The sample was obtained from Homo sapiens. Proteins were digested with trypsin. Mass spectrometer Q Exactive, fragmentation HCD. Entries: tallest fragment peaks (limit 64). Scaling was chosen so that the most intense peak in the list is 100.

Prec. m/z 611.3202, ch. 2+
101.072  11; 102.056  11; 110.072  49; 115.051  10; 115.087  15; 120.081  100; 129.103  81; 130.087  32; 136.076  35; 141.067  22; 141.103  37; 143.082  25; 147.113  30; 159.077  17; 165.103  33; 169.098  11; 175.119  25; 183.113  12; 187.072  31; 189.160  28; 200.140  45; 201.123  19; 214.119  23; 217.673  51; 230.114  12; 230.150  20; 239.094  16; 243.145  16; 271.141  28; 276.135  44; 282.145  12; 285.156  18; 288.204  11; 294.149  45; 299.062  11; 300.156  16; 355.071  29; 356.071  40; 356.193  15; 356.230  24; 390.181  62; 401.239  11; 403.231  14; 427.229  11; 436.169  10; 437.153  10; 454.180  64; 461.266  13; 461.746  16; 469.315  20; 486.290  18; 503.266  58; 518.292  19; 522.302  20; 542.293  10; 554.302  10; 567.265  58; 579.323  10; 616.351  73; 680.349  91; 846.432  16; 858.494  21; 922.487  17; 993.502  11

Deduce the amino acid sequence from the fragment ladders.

For the precursor at m/z 611.3202 in charge state 2+, the neutral mass is 1220.626 Da.

Here is the y series, read from the C-terminus and starting from water plus a proton (19.018):
y1 147.113: +128.095 = K
y2 294.149: +147.036 = M(+15.99)
y3 454.180: +160.031 = C(+57.02)
y4 567.265: +113.085 = L/I
y5 680.349: +113.084 = L/I
y ion 922.487: +242.138 = a gap, perhaps E + L/I, or K + N
From the last y ion up to MH+: 299.15 = a gap, perhaps L/I + W

Starting from a proton (1.007), the b series reads from the N-terminus:
b ion 187.072: +186.065 = a gap, perhaps W, or A + D, or E + G
b ion 300.156: +113.084 = L/I
b ion 542.293: +242.137 = a gap, perhaps E + L/I, or K + N

What the steps support is <gap 186.065>L<gap 242.137>LLC(cam)M(ox)K; they leave the rest open. Read L as L or I.

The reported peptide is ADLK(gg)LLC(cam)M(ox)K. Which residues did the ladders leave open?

186.065: AD, 186.064 by calculation
242.137: K(gg), 242.138 by calculation
The peptide's calculated mass is 1220.626 Da.

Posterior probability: 0.99
Peak identities: y1 at 147.113, y2 at 294.149, y3 at 454.180, y4 at 567.265, y5 at 680.349, y6 at 922.487, y6++ at 461.746, y7++ at 518.292, b2 at 187.072, b3 at 300.156, b4 at 542.293, y1-H2O at 129.103, y1-NH3 at 130.087, y2-CH4SO at 230.150, y3-CH4SO at 390.181, y3-H2O at 436.169, y3-NH3 at 437.153, y4-CH4SO at 503.266, y5-CH4SO at 616.351, y6-CH4SO at 858.494, y7-CH4SO++ at 486.290, b3-H2O at 282.145, a2 at 159.077, parent-CH4SO++ at 579.323, internal LK(gg)L at 469.315